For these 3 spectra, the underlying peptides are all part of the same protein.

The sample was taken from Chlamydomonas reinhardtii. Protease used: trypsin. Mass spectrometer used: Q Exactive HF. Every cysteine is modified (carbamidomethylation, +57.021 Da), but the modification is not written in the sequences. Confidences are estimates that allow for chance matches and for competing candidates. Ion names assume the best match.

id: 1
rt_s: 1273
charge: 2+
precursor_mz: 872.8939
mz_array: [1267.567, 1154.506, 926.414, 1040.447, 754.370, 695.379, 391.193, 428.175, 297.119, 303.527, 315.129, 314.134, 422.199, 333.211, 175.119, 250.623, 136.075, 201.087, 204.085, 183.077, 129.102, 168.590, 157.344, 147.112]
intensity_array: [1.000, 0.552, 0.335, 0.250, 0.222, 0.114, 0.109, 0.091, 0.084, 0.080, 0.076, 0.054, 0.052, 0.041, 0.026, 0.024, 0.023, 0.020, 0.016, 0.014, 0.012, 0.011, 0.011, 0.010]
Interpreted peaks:
175.119	y1
391.193	y3
754.370	y6
926.414	y8
1154.506	y10
201.087	b2
315.129	b3
183.077	b2-H2O
297.119	b3-H2O
136.075	Imm-Y
Plausible peptides: {"EANYLNNGDYTVSER": "99%"}

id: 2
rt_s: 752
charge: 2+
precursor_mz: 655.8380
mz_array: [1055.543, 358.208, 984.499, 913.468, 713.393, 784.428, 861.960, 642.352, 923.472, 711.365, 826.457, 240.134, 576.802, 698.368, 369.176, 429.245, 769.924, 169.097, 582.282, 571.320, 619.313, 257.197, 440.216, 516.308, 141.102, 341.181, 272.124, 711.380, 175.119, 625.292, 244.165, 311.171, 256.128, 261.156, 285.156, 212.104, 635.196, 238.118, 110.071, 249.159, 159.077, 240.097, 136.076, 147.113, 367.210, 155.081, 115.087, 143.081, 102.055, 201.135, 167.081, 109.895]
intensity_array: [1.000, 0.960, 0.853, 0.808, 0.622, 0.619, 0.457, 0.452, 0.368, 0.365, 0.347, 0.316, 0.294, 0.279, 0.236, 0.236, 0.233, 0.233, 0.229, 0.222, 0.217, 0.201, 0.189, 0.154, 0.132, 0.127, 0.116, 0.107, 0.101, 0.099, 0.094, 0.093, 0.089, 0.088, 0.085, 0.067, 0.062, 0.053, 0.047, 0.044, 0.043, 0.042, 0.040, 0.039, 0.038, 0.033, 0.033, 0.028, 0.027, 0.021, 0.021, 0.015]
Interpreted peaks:
147.113	y1
261.156	y2
358.208	y3
429.245	y4
571.320	y6
642.352	y7
713.393	y8
784.428	y9
913.468	y10
984.499	y11
1055.543	y12
576.802	y13 2+
159.077	b2
256.128	b3
341.181	y3-NH3
238.118	b3-H2O
115.087	int AA-CO
141.102	int AP-CO
143.081	int AA
169.097	int AP
212.104	int PN
240.134	int APA
272.124	int AAE
285.156	int AAAA
311.171	int APAA
369.176	int PAAE
440.216	int PAAEA
102.055	Imm-E
Plausible peptides: {"SAPAAEAAAAAAPNK": "99%"}

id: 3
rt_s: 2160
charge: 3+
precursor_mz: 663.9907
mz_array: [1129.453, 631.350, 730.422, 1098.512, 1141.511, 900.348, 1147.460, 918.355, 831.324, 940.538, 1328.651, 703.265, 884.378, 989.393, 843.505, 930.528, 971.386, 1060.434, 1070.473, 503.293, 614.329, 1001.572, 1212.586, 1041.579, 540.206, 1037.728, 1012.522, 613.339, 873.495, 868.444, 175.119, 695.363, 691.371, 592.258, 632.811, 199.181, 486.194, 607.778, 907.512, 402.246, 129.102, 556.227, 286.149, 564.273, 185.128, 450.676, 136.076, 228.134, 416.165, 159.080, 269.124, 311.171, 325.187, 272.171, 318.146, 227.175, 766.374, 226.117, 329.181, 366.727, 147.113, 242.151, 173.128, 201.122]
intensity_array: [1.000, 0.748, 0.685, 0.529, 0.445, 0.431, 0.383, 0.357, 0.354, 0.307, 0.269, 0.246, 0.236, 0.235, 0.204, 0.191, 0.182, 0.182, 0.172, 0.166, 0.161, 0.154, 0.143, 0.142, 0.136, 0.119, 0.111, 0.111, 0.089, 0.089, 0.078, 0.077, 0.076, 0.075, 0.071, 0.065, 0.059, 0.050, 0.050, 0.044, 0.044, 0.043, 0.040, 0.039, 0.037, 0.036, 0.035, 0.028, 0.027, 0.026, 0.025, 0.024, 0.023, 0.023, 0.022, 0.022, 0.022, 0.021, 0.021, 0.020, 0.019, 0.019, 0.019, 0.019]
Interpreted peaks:
175.119	y1
402.246	y3
503.293	y4
631.350	y5
730.422	y6
843.505	y7
930.528	y8
1001.572	y9
540.206	b5
703.265	b6
831.324	b7
416.165	b7 2+
918.355	b8
989.393	b9
1060.434	b10
1147.460	b11
286.149	y2-NH3
613.339	y5-H2O
614.329	y5-NH3
900.348	b8-H2O
450.676	b8-H2O 2+
971.386	b9-H2O
486.194	b9-H2O 2+
1129.453	b11-H2O
173.128	int SL-CO
201.122	int SL
228.134	int VQ
311.171	int VQT-H2O
329.181	int VQT
136.076	Imm-Y
Plausible peptides: {"(+42.01)-SSDAHYQSAASLVQTVQR": "99%"}

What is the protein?
dolichyl-diphosphooligosaccharide--protein glycotransferase (CHLRE_07g330100v5, A0A2K3DJV9).

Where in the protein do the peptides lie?
SSDAHYQSAASLVQTVQR (2-19), SAPAAEAAAAAAPNK (458-472), EANYLNNGDYTVSER (651-665).

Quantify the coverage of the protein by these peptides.
The coverage comes to 48 of 737 residues, or 7%.